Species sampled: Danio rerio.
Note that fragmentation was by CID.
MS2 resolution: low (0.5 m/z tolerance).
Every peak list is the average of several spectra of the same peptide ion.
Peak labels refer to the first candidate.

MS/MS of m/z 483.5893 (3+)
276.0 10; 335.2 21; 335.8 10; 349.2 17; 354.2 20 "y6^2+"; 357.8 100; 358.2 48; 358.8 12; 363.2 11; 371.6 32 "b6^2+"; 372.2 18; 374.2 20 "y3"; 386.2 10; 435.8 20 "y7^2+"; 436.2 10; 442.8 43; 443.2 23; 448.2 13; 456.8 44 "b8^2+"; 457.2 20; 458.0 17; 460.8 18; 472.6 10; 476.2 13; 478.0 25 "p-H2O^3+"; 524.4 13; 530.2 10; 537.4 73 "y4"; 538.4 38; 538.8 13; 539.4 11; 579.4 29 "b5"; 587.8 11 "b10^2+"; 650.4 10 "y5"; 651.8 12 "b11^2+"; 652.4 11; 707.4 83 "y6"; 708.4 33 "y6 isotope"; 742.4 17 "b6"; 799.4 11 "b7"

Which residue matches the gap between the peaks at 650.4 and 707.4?
The gap is 57.0, which matches glycine (G), residue mass 57.0.

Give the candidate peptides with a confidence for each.
DVHNLYGLYVQK
Certainty: 99%
Other candidates: -

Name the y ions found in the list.
y3, y4, y5, y6 and y7.